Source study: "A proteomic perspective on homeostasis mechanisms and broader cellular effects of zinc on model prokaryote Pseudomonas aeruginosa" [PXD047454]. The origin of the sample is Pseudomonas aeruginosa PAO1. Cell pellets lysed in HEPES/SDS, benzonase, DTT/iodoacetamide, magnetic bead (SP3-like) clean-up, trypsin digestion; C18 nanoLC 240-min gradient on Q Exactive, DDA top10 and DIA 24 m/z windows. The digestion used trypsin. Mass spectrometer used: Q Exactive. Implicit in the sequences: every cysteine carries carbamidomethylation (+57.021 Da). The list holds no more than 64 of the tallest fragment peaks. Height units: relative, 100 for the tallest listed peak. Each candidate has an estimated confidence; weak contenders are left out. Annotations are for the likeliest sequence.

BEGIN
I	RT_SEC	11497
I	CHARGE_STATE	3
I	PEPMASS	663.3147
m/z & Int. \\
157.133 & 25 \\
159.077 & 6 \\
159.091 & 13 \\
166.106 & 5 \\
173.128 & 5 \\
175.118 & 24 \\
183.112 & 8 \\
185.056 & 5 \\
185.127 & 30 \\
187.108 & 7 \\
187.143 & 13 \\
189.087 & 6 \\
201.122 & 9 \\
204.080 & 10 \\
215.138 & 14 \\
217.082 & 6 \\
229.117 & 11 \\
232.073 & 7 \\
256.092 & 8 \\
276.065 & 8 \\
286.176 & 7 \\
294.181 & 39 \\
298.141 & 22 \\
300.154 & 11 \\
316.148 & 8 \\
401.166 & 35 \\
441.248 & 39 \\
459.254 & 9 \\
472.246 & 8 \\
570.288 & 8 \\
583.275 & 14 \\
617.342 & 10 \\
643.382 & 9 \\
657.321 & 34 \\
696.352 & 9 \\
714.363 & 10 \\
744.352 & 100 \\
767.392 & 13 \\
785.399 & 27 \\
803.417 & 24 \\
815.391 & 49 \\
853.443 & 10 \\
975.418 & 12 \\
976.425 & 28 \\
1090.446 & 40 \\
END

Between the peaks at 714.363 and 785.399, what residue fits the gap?
The two peaks differ by 71.036; this matches alanine (A), residue mass 71.037.

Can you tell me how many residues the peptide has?
Length: 18 residues.

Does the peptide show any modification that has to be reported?
No modification to report.

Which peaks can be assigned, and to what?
{"LA-CO internal": 157.13, "AS internal": 159.08, "VT-CO internal": 173.13, "VT-H2O internal": 183.11, "LA internal": 185.13, "TL-CO internal": 187.14, "SE-CO internal": 189.09, "VT internal": 201.12, "CA-CO internal": 204.08, "TL internal": 215.14, "SE internal": 217.08, "LD internal": 229.12, "CA internal": 232.07, "DC internal": 276.07, "TLA internal": 286.18, "y2": 294.18, "ALD internal": 300.15, "DVT internal": 316.15, "b4": 401.17, "y3": 441.25, "y4": 570.29, "b6-H2O": 583.28, "y5": 657.32, "b7-H2O": 696.35, "b7": 714.36, "y6": 744.35, "b8-H2O": 767.39, "b8": 785.40, "y7": 815.39, "y8": 975.42, "y9": 1090.45}

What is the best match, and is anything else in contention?
LGDDVTLALDCASSEFFK (confidence 99%)